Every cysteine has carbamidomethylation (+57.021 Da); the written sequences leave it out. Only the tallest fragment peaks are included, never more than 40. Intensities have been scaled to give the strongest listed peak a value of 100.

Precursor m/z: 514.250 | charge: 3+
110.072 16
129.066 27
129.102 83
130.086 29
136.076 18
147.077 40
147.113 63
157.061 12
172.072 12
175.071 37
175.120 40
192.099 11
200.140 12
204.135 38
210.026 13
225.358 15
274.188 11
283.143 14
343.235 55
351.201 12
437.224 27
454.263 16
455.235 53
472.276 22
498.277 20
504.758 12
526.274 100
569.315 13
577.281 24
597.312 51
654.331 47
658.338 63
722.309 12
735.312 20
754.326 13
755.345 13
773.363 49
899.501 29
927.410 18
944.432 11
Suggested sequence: RPNSAAGNDGEEPVK
How sure: almost certain
Molecular formula: C62H101N21O25
Monoisotopic mass: 1539.7277 Da
Bond coverage: 9 of 14
Protein match: Nucleolar protein 6 (NOP6, Q07623)
Location: 42-56
Residues the ladder does not order: R1-S4, G10-E11, P13-V14
Peak assignments: 129.066 [internal AG], 129.102 [y1-H2O], 130.086 [y1-NH3], 147.113 [y1], 172.072 [internal GN], 343.235 [y3], 437.224 [b4-H2O], 454.263 [y4-H2O], 455.235 [b4], 472.276 [y4], 498.277 [a5], 526.274 [b5], 569.315 [a6], 597.312 [b6], 654.331 [b7], 658.338 [y6], 755.345 [y7-H2O], 773.363 [y7], 927.410 [y9-NH3], 944.432 [y9]

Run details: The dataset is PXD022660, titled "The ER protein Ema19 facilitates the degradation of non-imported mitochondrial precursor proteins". Species listed for the study: Chlamydomonas reinhardtii and Saccharomyces cerevisiae. The sample: material: cell lysate; medium: full medium with 2% glucose; extract: GFP-Trap co-immunoprecipitation, on-bead tryptic digest. Protease used: trypsin. Acquisition instrument: Q Exactive HF. The peak lists were processed by MaxQuant, which moves fragments of known charge to their 1+ m/z.